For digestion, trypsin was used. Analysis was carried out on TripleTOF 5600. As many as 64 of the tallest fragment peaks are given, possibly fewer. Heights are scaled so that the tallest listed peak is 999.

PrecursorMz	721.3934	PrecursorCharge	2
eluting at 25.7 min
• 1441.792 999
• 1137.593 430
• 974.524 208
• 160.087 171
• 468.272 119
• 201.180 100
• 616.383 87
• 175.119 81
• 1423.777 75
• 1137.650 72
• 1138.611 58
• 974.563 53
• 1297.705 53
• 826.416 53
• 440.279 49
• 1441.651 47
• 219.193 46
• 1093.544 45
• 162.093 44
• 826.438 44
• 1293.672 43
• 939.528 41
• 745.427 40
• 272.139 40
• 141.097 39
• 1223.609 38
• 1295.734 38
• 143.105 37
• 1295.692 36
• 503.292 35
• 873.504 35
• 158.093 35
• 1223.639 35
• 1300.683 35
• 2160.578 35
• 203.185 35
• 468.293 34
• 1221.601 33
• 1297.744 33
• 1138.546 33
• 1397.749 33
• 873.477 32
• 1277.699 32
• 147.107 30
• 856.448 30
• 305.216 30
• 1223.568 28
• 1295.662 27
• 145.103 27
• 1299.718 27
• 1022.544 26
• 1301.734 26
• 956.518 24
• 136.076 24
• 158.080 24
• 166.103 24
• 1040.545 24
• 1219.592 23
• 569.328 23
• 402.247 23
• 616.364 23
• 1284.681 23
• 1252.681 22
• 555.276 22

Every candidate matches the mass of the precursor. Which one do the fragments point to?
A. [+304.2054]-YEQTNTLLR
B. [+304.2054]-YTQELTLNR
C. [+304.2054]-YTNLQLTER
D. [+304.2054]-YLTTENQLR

The answer is B. b and y ions matched: 5 for A, 12 for B, 5 for C and 3 for D.

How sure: 99%
Marked peaks: 1441.792 (prec), 974.524 (y8), 468.272 (b1), 616.383 (y5), 175.119 (y1), 826.416 (b4), 440.279 (a1), 939.528 (b5), 745.427 (y6), 272.139 (y2-NH3), 503.292 (y4), 158.093 (y1-NH3), 873.477 (y7), 856.448 (y7-NH3), 1022.544 (b6-H2O), 956.518 (y8-H2O), 136.076 (imm. Y), 1040.545 (b6), 569.328 (b2), 402.247 (y3)